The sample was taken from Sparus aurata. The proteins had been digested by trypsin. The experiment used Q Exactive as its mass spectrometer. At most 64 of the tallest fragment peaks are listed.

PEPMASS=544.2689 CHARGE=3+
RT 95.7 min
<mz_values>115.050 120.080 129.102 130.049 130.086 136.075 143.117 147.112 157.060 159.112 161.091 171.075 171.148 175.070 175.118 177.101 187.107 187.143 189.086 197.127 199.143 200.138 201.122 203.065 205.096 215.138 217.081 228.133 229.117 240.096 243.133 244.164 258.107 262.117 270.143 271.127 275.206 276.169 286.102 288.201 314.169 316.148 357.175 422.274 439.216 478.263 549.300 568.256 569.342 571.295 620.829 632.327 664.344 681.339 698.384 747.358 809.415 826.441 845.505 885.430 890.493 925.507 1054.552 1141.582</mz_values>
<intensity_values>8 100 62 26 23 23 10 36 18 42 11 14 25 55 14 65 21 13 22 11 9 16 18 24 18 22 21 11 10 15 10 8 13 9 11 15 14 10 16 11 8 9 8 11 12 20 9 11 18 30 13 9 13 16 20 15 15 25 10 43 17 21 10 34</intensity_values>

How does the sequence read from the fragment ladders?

For the precursor at m/z 544.2689 in charge state 3+, the neutral mass is 1629.785 Da.

y series from the C-terminal end, starting value H2O + H+ (19.018):
y1 147.112: +128.094 = K
y2 275.206: +128.094 = K
y3 422.274: +147.068 = F
y4 569.342: +147.068 = F
y5 698.384: +129.042 = E
y6 826.441: +128.057 = Q
y7 925.507: +99.066 = V
y8 1054.552: +129.045 = E
y9 1141.582: +87.030 = S
How far from the last y ion to MH+? 489.21 = residues not identified by this step

The steps fix [gap 489.21]SEVQEFFKK, where a mass stands for residues that they leave open.

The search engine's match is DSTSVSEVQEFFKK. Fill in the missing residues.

489.21: DSTSV, 489.207 by calculation
Total: 1629.789 Da calculated, 1629.785 Da from the precursor.

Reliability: 0.99
Peaks accounted for: 147.112 y1, 275.206 y2, 422.274 y3, 569.342 y4, 698.384 y5, 826.441 y6, 925.507 y7, 1054.552 y8, 1141.582 y9, 571.295 y9++, 620.829 y10++, 664.344 y11++, 203.065 b2, 129.102 y1-H2O, 130.086 y1-NH3, 809.415 y6-NH3, 286.102 b3-H2O, 175.070 a2, 316.148 int. VSE, 357.175 int. EVQ, 120.080 F immonium